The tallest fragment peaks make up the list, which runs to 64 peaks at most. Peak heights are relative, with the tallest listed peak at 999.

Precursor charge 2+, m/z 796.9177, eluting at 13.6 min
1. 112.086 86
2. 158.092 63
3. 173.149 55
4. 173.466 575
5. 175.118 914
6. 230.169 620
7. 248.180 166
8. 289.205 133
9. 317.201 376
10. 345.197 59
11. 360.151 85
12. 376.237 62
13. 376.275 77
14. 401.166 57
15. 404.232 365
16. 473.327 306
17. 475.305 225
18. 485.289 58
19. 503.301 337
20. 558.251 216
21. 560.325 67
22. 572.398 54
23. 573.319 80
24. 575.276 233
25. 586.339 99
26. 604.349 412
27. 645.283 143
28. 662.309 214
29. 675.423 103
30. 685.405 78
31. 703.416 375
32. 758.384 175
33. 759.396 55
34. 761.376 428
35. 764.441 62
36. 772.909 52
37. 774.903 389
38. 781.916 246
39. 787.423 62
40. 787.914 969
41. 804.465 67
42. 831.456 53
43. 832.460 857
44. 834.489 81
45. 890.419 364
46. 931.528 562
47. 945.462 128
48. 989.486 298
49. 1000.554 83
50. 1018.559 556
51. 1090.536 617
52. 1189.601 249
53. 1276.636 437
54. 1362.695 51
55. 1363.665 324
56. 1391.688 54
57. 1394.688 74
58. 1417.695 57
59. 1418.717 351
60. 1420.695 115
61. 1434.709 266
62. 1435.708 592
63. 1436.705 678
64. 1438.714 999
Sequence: [TMT6plex]-SSVTVQ[Deamidated]VSPTSDR
Assignment confidence: 0.99
Chemical formula: C63[13C]4H114N17[15N]O26
Bonds covered: 9 of 12
Protein match: Aconitate hydratase, mitochondrial (CTHT_0048840, G0SB45)
Position in protein: 536-548
Protein's organism: Chaetomium thermophilum
Neutral mass: 1591.821 Da
Residues the ladder does not order: P9-D12
Assignments: R-NH3 immonium at 112.086 | y1-NH3 at 158.092 | y1 at 175.118 | cleaved tag at 230.169 | a1 at 289.205 | b1 at 317.201 | y3-NH3 at 360.151 | a2 at 376.237 | int PTSD at 401.166 | b2 at 404.232 | a3 at 475.305 | b3-H2O at 485.289 | b3 at 503.301 | y5-NH3 at 558.251 | y5 at 575.276 | b4-H2O at 586.339 | b4 at 604.349 | y6-NH3 at 645.283 | y6 at 662.309 | a5 at 675.423 | b5-H2O at 685.405 | b5 at 703.416 | y7 at 761.376 | p-H2O^2+ at 787.914 | a6 at 804.465 | b6 at 832.460 | y8 at 890.419 | b7 at 931.528 | y9 at 989.486 | b8-H2O at 1000.554 | b8 at 1018.559 | y10 at 1090.536 | y11 at 1189.601 | y12 at 1276.636 | b12 at 1418.717

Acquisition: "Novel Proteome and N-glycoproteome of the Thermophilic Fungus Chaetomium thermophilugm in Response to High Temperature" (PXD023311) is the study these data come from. This one is from Thermochaetoides thermophila. Recorded for this sample: strain: CGMCC 3.17990; material: mycelium; medium: CCM medium; time: 3 days growth; temperature: 30, 50 and 55 °C mixed in one TMT set; fraction: 9. The proteins underwent trypsin digestion. The mass spectrometer used was Q Exactive Plus, with HCD as the fragmentation method.